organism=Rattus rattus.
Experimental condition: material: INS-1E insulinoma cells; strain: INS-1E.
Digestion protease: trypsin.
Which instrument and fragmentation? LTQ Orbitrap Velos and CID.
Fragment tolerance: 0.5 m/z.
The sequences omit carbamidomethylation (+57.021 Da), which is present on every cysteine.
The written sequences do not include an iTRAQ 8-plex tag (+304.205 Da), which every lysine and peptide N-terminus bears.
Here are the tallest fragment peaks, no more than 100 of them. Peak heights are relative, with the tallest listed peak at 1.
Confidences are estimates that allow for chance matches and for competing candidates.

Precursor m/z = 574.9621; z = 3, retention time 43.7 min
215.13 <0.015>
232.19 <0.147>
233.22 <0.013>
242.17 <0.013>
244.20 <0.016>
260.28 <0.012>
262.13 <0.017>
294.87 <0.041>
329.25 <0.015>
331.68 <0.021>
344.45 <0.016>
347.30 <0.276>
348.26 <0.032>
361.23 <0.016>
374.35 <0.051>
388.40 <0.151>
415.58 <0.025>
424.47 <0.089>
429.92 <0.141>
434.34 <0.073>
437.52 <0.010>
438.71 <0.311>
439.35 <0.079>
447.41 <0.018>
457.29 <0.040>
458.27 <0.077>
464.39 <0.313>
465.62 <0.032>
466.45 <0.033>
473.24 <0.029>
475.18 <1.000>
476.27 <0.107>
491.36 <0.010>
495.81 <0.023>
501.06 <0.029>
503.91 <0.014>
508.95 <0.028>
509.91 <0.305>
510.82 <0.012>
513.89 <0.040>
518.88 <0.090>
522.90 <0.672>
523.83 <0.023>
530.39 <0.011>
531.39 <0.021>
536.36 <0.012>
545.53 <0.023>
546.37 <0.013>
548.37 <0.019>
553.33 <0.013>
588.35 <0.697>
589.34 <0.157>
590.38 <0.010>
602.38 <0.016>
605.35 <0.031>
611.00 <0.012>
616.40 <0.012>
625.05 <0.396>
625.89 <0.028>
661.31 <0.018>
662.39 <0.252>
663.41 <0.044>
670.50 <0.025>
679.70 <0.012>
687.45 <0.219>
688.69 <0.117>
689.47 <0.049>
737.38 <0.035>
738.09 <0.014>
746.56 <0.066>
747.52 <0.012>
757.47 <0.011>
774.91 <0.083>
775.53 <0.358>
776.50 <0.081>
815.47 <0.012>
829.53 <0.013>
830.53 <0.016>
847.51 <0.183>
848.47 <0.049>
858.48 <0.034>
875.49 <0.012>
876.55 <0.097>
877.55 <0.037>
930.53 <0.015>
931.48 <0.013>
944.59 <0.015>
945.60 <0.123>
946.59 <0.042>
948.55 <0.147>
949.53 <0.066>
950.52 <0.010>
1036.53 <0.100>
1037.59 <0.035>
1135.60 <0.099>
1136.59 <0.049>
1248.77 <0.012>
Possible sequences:
#1 EGGGGITCVLQDGR - 0.99
PTMs: only the fixed ones; Theoretical neutral mass: 1721.8673 Da; Mass error: -1.7 ppm; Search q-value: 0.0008; Source protein: Oxygen-dependent coproporphyrinogen-III oxidase, mitochondrial (Cpox, Q3B7D0); Precursor neutral mass: 1721.864 Da; Order taken from the database: none
What each peak is:
y2 232.19
y5^2+ 294.87
y3 347.30
b6^2+ 388.40
y7^2+ 424.47
b7-H2O^2+ 429.92
b1 434.34
b7^2+ 438.71
y4-H2O 457.29
y4-NH3 458.27
b2-H2O 473.24
y4 or y8^2+ 475.18
b8-H2O^2+ 509.91
b8^2+ 518.88
y9^2+ 531.39
y5 588.35
y5 13C 589.34
b4 605.35
b10^2+ 625.05
b5 662.39
b5 13C 663.41
y6-NH3 670.50
y6 687.45
b12-H2O^2+ 737.38
b12^2+ 746.56
b13^2+ 774.91
b6 775.53
b6 13C 776.50
y7 847.51
y7 13C 848.47
b7-H2O 858.48
b7 876.55
b7 13C 877.55
y8 948.55
y8 13C 949.53
b8 1036.53
b8 13C 1037.59
b9 1135.60
b9 13C 1136.59